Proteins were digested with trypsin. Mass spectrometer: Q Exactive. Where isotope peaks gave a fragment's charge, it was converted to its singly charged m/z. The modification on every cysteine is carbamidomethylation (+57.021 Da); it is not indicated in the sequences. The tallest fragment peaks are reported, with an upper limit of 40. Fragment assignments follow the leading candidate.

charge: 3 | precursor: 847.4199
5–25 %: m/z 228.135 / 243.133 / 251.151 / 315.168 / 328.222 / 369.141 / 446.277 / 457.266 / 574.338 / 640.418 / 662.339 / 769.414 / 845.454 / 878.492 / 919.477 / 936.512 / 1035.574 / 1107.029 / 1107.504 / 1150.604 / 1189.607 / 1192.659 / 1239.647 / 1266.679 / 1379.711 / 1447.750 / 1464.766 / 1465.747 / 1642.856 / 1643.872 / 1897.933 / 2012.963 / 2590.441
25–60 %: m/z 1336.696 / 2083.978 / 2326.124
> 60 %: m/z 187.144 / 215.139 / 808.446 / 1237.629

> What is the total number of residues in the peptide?
Residues: 22.

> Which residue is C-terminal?
Lysine [K].

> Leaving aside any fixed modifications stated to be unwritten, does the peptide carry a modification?
The answer is no.

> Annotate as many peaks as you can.
446.277 = y3, 574.338 = y4, 808.446 = y6, 936.512 = y7, 1035.574 = y8, 1150.604 = y9, 1237.629 = y10, 1336.696 = y11, 1464.766 = y12, 1897.933 = y16, 2012.963 = y17, 2083.978 = y18, 1107.029 = y19^2, 2326.124 = y20, 215.139 = b2, 328.222 = b3, 457.266 = b4, 919.477 = y7-17, 1447.750 = y12-17, 187.144 = a2, 228.135 = int. VQ, 243.133 = int. LE, 315.168 = int. SVQ, 662.339 = int. PHQWI

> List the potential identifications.
TLLEADSCSVQVSDVQPHQWIK
Confidence: firm
Close rivals: none close

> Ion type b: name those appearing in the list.
b2, b3 and b4.

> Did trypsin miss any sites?
Zero.

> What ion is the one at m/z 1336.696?
m/z 1336.696, ion y11, the last 11 residues (VSDVQPHQWIK), charge 1+.